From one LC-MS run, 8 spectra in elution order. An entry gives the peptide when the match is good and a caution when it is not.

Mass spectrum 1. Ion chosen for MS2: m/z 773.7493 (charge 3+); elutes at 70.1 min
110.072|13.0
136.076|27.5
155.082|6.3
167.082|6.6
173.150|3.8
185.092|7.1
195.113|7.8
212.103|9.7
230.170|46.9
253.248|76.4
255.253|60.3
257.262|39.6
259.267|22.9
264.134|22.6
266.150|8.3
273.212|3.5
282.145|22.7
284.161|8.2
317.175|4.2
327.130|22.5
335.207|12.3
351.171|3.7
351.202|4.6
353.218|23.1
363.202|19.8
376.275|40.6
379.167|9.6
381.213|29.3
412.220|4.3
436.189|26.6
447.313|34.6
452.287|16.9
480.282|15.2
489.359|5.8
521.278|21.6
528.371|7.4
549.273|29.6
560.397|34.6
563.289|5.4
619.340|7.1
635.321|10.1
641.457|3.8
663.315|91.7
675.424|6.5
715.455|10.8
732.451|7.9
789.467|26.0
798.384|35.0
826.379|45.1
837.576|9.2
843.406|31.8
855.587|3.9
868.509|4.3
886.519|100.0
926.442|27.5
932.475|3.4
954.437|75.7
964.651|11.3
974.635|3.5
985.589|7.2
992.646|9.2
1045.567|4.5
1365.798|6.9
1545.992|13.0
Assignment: [+229.1629]-C[+45.9877]GINYQPPSVVPGGDLAK[+229.1629] (probable)
Explained peaks:
- imm. Y, 136.076
- PG internal, 155.082
- PS-H2O internal, 167.082
- PS internal, 185.092
- PP internal, 195.113
- PGG internal, 212.103
- intact tag, 230.170
- PPS-H2O internal, 264.134
- PSV-H2O internal, 266.150
- PPS internal, 282.145
- PSV internal, 284.161
- PGGD internal, 327.130
- a1, 351.171
- VVPG internal, 353.218
- y1, 376.275
- b1, 379.167
- PPSV internal, 381.213
- b2, 436.189
- y2, 447.313
- PPSVV internal, 480.282
- a3, 521.278
- b3, 549.273
- y3, 560.397
- a4, 635.321
- b4, 663.315
- y4, 675.424
- y5, 732.451
- y6, 789.467
- a5, 798.384
- b5, 826.379
- y7-H2O, 868.509
- y7, 886.519
- a6, 926.442
- b6, 954.437
- y8, 985.589
- y12, 1365.798

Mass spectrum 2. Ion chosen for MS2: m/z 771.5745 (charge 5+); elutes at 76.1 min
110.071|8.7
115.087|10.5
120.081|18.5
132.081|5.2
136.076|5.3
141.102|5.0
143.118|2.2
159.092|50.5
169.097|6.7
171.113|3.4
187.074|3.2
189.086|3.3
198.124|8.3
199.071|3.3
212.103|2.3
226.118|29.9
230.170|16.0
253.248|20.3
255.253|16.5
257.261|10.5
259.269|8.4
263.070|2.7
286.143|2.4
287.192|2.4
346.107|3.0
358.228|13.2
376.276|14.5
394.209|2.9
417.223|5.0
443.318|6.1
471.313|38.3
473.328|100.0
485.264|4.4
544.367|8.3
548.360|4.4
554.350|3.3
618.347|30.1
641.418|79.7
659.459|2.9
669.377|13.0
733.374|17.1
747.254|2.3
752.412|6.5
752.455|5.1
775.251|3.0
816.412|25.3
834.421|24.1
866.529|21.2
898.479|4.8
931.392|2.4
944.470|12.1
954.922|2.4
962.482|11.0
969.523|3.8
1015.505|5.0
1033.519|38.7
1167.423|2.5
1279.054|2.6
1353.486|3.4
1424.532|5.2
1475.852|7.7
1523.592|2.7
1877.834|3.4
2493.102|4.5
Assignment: [+229.1629]-GAIM[+15.9949]DTQAVADAC[+45.9877]SSGHIGGYSGDVWFPQPAPK[+229.1629] (probable)
Explained peaks:
- imm. H, 110.071
- imm. F, 120.081
- imm. Y, 136.076
- PA-CO internal, 141.102
- AV-CO internal, 143.118
- imm. W, 159.092
- PA internal, 169.097
- AV internal, 171.113
- PQ-CO internal, 198.124
- PQ internal, 226.118
- intact tag, 230.170
- M[+15.9949]D internal, 263.070
- b1, 287.192
- b2, 358.228
- y1, 376.276
- PQPA internal, 394.209
- a3, 443.318
- b3, 471.313
- y2, 473.328
- y3, 544.367
- b4-CH4SO, 554.350
- b4, 618.347
- y4, 641.418
- b5-CH4SO, 669.377
- b5, 733.374
- y5-NH3, 752.455
- b6-H2O, 816.412
- b6, 834.421
- y6, 866.529
- b7-CH4SO, 898.479
- b7-H2O, 944.470
- b7, 962.482
- b8-CH4SO, 969.523
- b8-H2O, 1015.505
- b8, 1033.519

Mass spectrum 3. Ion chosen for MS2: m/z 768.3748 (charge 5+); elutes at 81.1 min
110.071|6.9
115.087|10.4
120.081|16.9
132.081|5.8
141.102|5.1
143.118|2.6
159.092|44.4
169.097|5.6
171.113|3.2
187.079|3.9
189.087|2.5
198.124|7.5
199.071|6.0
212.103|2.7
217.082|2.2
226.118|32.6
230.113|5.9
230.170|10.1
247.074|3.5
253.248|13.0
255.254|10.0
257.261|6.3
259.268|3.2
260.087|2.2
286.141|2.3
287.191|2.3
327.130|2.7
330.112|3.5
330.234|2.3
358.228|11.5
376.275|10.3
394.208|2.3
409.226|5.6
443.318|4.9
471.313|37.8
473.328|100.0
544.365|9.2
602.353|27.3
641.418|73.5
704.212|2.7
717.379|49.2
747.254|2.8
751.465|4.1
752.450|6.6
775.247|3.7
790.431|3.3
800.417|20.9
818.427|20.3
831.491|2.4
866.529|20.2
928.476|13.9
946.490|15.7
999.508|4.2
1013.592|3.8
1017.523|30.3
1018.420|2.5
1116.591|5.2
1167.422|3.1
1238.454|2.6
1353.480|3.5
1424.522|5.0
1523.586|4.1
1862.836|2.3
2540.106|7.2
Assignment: [+229.1629]-GAIMDTQAVADAC[+45.9877]SSGHIGGYSGDVWFPQPAPK[+229.1629] (probable)
Explained peaks:
- imm. H, 110.071
- imm. F, 120.081
- PA-CO internal, 141.102
- AV-CO internal, 143.118
- imm. W, 159.092
- PA internal, 169.097
- AV internal, 171.113
- DT-CO internal, 189.087
- PQ-CO internal, 198.124
- DT-H2O internal, 199.071
- TQ-H2O internal, 212.103
- DT internal, 217.082
- PQ internal, 226.118
- TQ internal, 230.113
- intact tag, 230.170
- MD internal, 247.074
- SGD internal, 260.087
- VAD internal, 286.141
- b1, 287.191
- a2, 330.234
- b2, 358.228
- y1, 376.275
- PQPA internal, 394.208
- a3, 443.318
- b3, 471.313
- y2, 473.328
- y3, 544.365
- b4, 602.353
- y4, 641.418
- b5, 717.379
- y5-NH3, 752.450
- a6, 790.431
- b6-H2O, 800.417
- b6, 818.427
- y6, 866.529
- b7-H2O, 928.476
- b7, 946.490
- b8-H2O, 999.508
- y7, 1013.592
- b8, 1017.523
- b9, 1116.591
- b24, 2540.106

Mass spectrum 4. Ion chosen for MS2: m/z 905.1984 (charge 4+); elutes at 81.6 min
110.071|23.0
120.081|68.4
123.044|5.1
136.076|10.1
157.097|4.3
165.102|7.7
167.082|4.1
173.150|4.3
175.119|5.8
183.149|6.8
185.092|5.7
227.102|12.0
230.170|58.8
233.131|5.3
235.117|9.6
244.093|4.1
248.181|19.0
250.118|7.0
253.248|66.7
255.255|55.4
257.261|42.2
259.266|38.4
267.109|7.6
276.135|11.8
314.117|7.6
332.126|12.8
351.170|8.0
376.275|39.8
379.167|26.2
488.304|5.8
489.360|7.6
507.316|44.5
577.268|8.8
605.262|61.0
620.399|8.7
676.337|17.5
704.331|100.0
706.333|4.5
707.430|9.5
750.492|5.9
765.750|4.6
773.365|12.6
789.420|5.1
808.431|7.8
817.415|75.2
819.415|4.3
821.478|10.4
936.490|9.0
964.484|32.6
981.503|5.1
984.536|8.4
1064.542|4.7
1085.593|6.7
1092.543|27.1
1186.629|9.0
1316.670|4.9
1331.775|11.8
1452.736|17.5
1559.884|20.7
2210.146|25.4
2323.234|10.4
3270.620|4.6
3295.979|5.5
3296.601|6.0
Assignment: [+229.1629]-C[+45.9877]PEVLFQPSM[+15.9949]IGMEAAGIHETTYNSIMK[+229.1629] (uncertain); [+229.1629]-C[+45.9877]PEVLFQPSMIGM[+15.9949]EAAGIHETTYNSIMK[+229.1629] (uncertain)
The fragments leave the site open.
Explained peaks, assuming the first:
- imm. H, 110.071
- imm. F, 120.081
- imm. Y, 136.076
- PS-CO internal, 157.097
- PS-H2O internal, 167.082
- PS internal, 185.092
- PE internal, 227.102
- intact tag, 230.170
- HE internal, 267.109
- FQ internal, 276.135
- PSM[+15.9949]-H2O internal, 314.117
- PSM[+15.9949] internal, 332.126
- a1, 351.170
- y1, 376.275
- b1, 379.167
- y2, 507.316
- a3, 577.268
- b3, 605.262
- y3, 620.399
- a4, 676.337
- b4, 704.331
- y4, 707.430
- a5, 789.420
- b5, 817.415
- y5, 821.478
- a6, 936.490
- b6, 964.484
- y6, 984.536
- a7, 1064.542
- y7, 1085.593
- b7, 1092.543
- y8, 1186.629
- y10, 1452.736

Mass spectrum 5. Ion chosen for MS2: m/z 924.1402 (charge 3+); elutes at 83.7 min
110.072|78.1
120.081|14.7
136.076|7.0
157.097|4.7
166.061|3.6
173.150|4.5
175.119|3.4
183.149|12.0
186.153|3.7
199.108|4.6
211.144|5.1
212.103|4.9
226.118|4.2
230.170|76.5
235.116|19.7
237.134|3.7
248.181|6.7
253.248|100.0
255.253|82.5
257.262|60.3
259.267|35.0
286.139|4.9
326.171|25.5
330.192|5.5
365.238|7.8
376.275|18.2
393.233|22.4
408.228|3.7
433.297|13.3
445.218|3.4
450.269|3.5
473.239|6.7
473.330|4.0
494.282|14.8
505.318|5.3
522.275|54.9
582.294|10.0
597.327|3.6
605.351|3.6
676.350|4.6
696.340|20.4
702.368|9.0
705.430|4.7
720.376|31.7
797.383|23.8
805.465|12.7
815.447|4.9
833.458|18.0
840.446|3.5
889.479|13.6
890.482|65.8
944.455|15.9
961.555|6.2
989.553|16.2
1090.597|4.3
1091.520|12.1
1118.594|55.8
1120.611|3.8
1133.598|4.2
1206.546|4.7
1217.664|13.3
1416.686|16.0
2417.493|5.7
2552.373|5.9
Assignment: [+229.1629]-YEPTIGVEVHPLDFFTNC[+45.9877]GK[+229.1629] (probable)
Explained peaks:
- imm. H, 110.072
- imm. F, 120.081
- imm. Y, 136.076
- GV internal, 157.097
- PL-CO internal, 183.149
- PT internal, 199.108
- PL internal, 211.144
- intact tag, 230.170
- VH internal, 237.134
- GVE internal, 286.139
- PLD internal, 326.171
- a1, 365.238
- y1, 376.275
- b1, 393.233
- y2, 433.297
- PLDF internal, 473.239
- a2, 494.282
- b2, 522.275
- y3, 582.294
- PTIGVE internal, 597.327
- y4, 696.340
- b4-H2O, 702.368
- b4, 720.376
- y5, 797.383
- a5, 805.465
- b5-H2O, 815.447
- b5, 833.458
- b13²⁺, 840.446
- b6, 890.482
- y6, 944.455
- a7, 961.555
- b7, 989.553
- a8, 1090.597
- y7, 1091.520
- b8, 1118.594
- y8, 1206.546
- b9, 1217.664
- y10, 1416.686

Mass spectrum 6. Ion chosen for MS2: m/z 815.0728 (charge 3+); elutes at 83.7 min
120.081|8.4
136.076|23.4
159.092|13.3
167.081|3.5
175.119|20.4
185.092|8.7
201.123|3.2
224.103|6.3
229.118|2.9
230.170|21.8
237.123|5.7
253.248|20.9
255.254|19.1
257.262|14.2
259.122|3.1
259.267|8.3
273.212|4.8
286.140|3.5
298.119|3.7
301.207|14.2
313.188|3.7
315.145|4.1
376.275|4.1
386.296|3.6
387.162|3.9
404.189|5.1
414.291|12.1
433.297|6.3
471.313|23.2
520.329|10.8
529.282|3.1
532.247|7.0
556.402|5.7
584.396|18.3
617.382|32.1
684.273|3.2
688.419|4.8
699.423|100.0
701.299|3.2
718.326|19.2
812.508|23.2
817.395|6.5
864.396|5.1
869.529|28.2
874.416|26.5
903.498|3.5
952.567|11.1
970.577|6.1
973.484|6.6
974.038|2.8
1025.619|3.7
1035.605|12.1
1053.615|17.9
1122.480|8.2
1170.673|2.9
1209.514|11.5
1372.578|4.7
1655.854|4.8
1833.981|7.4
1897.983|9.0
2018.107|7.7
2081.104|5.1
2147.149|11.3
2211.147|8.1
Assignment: [+229.1629]-AIGIDLGTTYSC[+45.9877]VGVWQNDR (probable)
Explained peaks:
- imm. Y, 136.076
- imm. W, 159.092
- y1, 175.119
- ID-CO internal, 201.123
- ID internal, 229.118
- intact tag, 230.170
- a1, 273.212
- GID internal, 286.140
- b1, 301.207
- WQ internal, 315.145
- a2, 386.296
- y3-NH3, 387.162
- y3, 404.189
- b2, 414.291
- b3, 471.313
- y4, 532.247
- a4, 556.402
- b4, 584.396
- b5, 699.423
- y5-NH3, 701.299
- y5, 718.326
- b6, 812.508
- y6, 817.395
- b7, 869.529
- y7, 874.416
- b8-H2O, 952.567
- b8, 970.577
- y8, 973.484
- b9-H2O, 1053.615
- y9, 1122.480
- y10, 1209.514
- y11, 1372.578
Further peaks fit a co-eluting peptide: (tmt)-TM(ox)DTTSLTSDK(tmt)LELAEVFLAPSGK(tmt) (4+), giving y1 376.275, y2 433.297, y3 520.329, y4 617.382, y5 688.419, b11 1655.854, b13 1897.983, b16 2211.147

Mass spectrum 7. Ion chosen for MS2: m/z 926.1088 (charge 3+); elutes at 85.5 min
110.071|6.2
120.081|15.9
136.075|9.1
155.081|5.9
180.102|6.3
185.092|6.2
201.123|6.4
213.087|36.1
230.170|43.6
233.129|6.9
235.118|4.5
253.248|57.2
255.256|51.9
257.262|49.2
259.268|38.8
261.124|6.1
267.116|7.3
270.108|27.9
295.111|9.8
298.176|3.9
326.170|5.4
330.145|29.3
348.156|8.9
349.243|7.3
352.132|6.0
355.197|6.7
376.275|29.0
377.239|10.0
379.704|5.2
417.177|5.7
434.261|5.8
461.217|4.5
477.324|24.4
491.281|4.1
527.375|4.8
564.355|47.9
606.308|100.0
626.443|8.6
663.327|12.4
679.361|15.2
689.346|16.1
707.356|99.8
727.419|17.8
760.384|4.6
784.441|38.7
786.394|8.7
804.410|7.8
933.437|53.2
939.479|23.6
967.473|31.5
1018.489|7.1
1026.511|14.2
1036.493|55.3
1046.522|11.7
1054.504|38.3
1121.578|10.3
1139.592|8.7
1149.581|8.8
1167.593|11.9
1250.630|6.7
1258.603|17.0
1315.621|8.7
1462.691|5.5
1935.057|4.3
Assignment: [+229.1629]-FGGDTPYSIM[+15.9949]FGPDIC[+45.9877]GYSTK[+229.1629] (probable)
Explained peaks:
- imm. F, 120.081
- imm. Y, 136.075
- GP internal, 155.081
- PD-CO internal, 185.092
- SI internal, 201.123
- PD internal, 213.087
- intact tag, 230.170
- PY-CO internal, 233.129
- PY internal, 261.124
- M[+15.9949]F-CO internal, 267.116
- GPD internal, 270.108
- M[+15.9949]F internal, 295.111
- PDI internal, 326.170
- PYS-H2O internal, 330.145
- PYS internal, 348.156
- a1, 349.243
- M[+15.9949]FG internal, 352.132
- y1, 376.275
- b1, 377.239
- FGPD internal, 417.177
- b2, 434.261
- y2, 477.324
- b3, 491.281
- y3, 564.355
- b4, 606.308
- a5, 679.361
- b5-H2O, 689.346
- b5, 707.356
- y4, 727.419
- y5, 784.441
- b6-H2O, 786.394
- b6, 804.410
- y6, 933.437
- a7, 939.479
- b7, 967.473
- a8, 1026.511
- b8-H2O, 1036.493
- y7, 1046.522
- b8, 1054.504
- a9, 1139.592
- b9-H2O, 1149.581
- b9, 1167.593
- b10-CH4SO, 1250.630
- y9, 1258.603
- y10, 1315.621
- y11, 1462.691

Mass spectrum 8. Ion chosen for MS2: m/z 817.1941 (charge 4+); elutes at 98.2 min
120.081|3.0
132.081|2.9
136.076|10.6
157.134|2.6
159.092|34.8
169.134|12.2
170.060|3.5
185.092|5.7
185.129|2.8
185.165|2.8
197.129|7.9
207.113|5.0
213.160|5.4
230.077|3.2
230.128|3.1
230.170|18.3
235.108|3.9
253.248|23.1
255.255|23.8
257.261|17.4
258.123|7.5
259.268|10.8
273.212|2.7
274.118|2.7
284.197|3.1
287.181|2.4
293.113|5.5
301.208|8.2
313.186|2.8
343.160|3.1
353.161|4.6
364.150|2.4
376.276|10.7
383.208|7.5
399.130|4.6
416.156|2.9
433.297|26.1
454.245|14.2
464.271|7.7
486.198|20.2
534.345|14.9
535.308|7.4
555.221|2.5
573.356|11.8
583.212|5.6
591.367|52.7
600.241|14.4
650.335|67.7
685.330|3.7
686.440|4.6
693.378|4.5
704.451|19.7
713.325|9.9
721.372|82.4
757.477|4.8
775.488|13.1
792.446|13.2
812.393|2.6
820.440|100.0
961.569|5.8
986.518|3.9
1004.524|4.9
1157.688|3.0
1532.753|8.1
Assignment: (tmt)-AYADAVPSWDNIVIAYEPVWAIGTGK(tmt) with an M+1 precursor (probable)
Explained peaks:
- imm. Y, 136.076
- IA-CO internal, 157.134
- imm. W, 159.092
- VP-CO internal, 169.134
- PS internal, 185.092
- IA internal, 185.129
- IV-CO internal, 185.165
- VP internal, 197.129
- YA-CO internal, 207.113
- IV internal, 213.160
- DN internal, 230.077
- WA-CO internal, 230.128
- intact tag, 230.170
- YA internal, 235.108
- WA internal, 258.123
- a1, 273.212
- SW internal, 274.118
- VIA internal, 284.197
- y4-H2O²⁺, 287.181
- YE internal, 293.113
- b1, 301.208
- DNI internal, 343.160
- AYE internal, 364.150
- y1, 376.276
- PVW internal, 383.208
- WDN internal, 416.156
- y2, 433.297
- PVWA internal, 454.245
- b2, 464.271
- PSWD internal, 486.198
- y3, 534.345
- b3, 535.308
- y4-H2O, 573.356
- y4, 591.367
- PSWDN internal, 600.241
- b4, 650.335
- y5-H2O, 686.440
- a5, 693.378
- y5, 704.451
- PSWDNI internal, 713.325
- b5, 721.372
- y6-H2O, 757.477
- y6, 775.488
- a6, 792.446
- b6, 820.440
- y7, 961.569
- b8-H2O, 986.518
- b8, 1004.524
- y9, 1157.688
- b12, 1532.753

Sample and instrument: Organism of origin: Lathyrus oleraceus subsp. oleraceus. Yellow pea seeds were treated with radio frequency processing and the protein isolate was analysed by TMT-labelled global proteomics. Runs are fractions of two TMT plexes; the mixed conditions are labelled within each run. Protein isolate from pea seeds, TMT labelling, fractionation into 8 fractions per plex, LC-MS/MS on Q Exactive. Conditions of this sample: material: seed protein isolate. The digest was prepared with trypsin. Instrument of acquisition: Q Exactive.